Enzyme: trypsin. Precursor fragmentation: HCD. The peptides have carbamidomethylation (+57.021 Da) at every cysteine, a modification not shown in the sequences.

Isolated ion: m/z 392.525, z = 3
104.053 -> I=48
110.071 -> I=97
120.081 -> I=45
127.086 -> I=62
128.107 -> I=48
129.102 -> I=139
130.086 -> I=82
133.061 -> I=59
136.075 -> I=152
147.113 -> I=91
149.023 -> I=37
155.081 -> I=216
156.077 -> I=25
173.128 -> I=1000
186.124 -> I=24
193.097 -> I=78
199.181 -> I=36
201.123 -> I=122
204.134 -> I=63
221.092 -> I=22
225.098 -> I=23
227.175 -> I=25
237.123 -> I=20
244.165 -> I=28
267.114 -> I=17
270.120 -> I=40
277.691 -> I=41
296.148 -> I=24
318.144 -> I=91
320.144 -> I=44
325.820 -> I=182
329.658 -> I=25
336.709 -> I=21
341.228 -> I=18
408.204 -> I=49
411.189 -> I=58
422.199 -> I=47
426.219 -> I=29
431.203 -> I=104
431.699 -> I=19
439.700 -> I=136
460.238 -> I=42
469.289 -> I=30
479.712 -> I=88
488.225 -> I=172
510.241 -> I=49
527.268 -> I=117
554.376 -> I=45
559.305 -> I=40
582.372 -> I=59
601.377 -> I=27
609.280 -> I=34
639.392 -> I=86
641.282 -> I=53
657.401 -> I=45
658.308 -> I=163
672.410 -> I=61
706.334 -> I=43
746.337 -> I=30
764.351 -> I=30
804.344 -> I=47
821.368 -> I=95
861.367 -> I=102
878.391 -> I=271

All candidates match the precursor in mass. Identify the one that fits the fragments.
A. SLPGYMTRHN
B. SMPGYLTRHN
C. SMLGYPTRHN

Selected: A, SLPGYMTRHN.

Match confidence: confident, 99%
Ion assignments: 104.05: M immonium, 110.07: H immonium, 127.09: internal PG-CO, 133.06: y1, 136.08: Y immonium, 155.08: internal PG, 173.13: a2, 193.10: internal GY-CO, 201.12: b2, 221.09: internal GY, 270.12: y2, 318.14: internal PGY, 325.82: y8+++, 329.66: y5++, 411.19: y6++, 426.22: y3, 439.70: y7++, 479.71: y8-NH3++, 488.23: y8++, 510.24: y4-NH3, 527.27: y4, 641.28: y5-NH3, 658.31: y5, 706.33: internal PGYMTR, 804.34: y6-NH3, 821.37: y6, 861.37: y7-NH3, 878.39: y7